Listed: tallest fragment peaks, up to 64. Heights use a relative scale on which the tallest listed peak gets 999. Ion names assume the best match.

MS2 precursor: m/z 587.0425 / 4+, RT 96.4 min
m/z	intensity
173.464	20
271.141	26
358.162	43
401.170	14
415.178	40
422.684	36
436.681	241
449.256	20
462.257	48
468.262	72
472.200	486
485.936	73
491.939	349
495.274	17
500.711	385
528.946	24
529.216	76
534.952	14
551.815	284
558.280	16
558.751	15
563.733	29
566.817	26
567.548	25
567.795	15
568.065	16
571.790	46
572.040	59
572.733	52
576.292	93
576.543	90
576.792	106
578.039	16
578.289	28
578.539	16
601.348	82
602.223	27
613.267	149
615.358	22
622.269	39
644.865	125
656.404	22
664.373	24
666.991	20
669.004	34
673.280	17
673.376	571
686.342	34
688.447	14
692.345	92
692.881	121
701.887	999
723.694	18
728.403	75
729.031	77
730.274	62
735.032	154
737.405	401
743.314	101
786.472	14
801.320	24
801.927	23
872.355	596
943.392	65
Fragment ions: {"y8 2+": 495.274, "y9 2+": 551.815, "y10 2+": 601.348, "y11 2+": 644.865, "y12 2+": 673.376, "y12 3+": 449.256, "y13 2+": 701.887, "y13 3+": 468.262, "y14 2+": 737.405, "y14 3+": 491.939, "y15 2+": 801.927, "y15 3+": 534.952, "y19 3+": 692.345, "y20 3+": 735.032, "b2": 271.141, "b6": 743.314, "b7": 872.355, "b7 2+": 436.681, "b8": 943.392, "b8 2+": 472.200, "b9 2+": 500.711, "b10 2+": 529.216, "b11 2+": 572.733, "b12 2+": 622.269, "y12-H2O 2+": 664.373, "y13-H2O 2+": 692.881, "y14-H2O 2+": 728.403, "b11-H2O 2+": 563.733, "b12-H2O 2+": 613.267}
ID: (+43.01)-VQGHDYEAGGSVIHPLNLHMK
How sure: 0.55
Competing matches: none of these [0.45]

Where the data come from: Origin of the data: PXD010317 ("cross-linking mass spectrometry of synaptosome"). The material is from Mus musculus. Sample details: run type: fraction series; strain: C57BL/6; material: cerebellum; extract: synaptosome fraction; treatment: DSSO cross-linking; fraction: SCX fraction 18. Digested with trypsin. Fragmentation by CID; spectra measured on LTQ Orbitrap Elite.